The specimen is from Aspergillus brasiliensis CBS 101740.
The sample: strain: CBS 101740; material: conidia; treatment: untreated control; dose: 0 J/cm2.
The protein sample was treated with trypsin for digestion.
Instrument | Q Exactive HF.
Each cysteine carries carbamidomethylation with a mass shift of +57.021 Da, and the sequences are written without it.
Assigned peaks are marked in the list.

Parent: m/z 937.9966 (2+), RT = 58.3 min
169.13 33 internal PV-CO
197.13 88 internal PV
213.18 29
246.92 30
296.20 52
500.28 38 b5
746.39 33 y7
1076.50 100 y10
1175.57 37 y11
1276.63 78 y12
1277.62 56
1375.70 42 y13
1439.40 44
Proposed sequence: VGFPVVTVSENPSNSTIK, fairly confident
Mods: none; Elemental formula: C83H135N21O28; Calculated mass: 1873.9785 Da; Matched intensity: 68%; Backbone bonds with an ion: 5 of 17; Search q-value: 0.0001; From protein: Aminopeptidase (ASPBRDRAFT_55767, A0A1L9UHS6); Protein's organism: Aspergillus brasiliensis